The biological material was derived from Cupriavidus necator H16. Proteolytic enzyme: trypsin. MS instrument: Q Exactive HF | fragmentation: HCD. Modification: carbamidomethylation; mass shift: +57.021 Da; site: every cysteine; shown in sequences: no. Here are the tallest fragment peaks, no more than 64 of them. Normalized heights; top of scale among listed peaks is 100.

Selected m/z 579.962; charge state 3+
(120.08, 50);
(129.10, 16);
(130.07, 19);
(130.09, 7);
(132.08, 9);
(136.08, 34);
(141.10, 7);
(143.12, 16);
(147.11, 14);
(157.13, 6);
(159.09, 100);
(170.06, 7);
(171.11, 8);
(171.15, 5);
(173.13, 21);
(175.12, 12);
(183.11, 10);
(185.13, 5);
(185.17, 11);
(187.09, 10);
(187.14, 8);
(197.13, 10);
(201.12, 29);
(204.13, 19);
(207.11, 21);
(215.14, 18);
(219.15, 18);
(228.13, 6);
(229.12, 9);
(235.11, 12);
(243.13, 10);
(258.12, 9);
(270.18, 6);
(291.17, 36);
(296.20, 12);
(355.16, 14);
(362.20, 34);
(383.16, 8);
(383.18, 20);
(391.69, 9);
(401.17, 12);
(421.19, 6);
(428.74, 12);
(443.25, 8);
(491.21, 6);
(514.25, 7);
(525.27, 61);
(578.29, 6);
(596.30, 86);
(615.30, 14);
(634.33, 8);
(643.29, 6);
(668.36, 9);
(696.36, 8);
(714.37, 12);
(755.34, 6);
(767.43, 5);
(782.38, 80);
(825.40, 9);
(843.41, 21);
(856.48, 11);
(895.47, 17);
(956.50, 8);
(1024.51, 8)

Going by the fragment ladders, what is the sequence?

Charge 3+ and m/z 579.962 put the neutral mass of the precursor at 1736.864 Da.

y fragments, read from the C-terminus, starting with one water and one proton (19.018):
y1 147.11: +128.09 = K
y2 204.13: +57.02 = G
y3 291.17: +87.04 = S
y4 362.20: +71.03 = A
y5 525.27: +163.07 = Y
y6 596.30: +71.03 = A
y7 782.38: +186.08 = W
y8 895.47: +113.09 = L/I
y9 1024.51: +129.04 = E
The whole peptide (MH+) lies 713.36 above the last y ion, matching a stretch that the mass alone does not identify

b ladder (N-terminus first), start = proton (1.007):
b2 201.12: +200.11 = a gap (could be L/I + S, or T + V, in either order)
b4 443.25: +242.13 = a gap (could be E + L/I, or K + N, in either order)
b6 615.30: +172.05 = a gap (could be D + G, in either order)
b7 714.37: +99.07 = V
b8 843.41: +129.04 = E
b9 956.50: +113.09 = L/I

The steps fix (200.11 Da)(242.13 Da)(172.05 Da)VELWAYASGK, where a mass stands for residues that they leave open. Read L as L or I.

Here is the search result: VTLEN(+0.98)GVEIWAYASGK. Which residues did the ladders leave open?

200.11: VT, 200.116 by calculation
242.13: LE, 242.127 by calculation
172.05: N(+0.98)G, 172.048 by calculation
Peptide mass: 1736.862 Da (calculated).

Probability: 0.95
Fragment matches: [(159.09, "imm W"), (596.30, "y6"), (782.38, "y7"), (525.27, "y5"), (291.17, "y3"), (362.20, "y4"), (136.08, "imm Y"), (201.12, "b2"), (207.11, "internal AY-CO"), (843.41, "b8"), (173.13, "a2"), (383.18, "y7-NH3++"), (204.13, "y2"), (215.14, "internal TL"), (895.47, "y8"), (129.10, "y1-H2O"), (615.30, "b6"), (147.11, "y1"), (235.11, "internal AY"), (296.20, "b3-H2O"), (401.17, "internal EN(+0.98)GV"), (714.37, "b7"), (243.13, "internal LE"), (197.13, "internal TL-H2O"), (183.11, "b2-H2O"), (258.12, "internal WA"), (825.40, "b8-H2O"), (229.12, "internal VE"), (391.69, "y7++"), (187.14, "internal TL-CO"), (443.25, "b4"), (956.50, "b9"), (1024.51, "y9"), (696.36, "b7-H2O"), (130.09, "y1-NH3"), (421.19, "internal WAY"), (578.29, "y6-H2O")]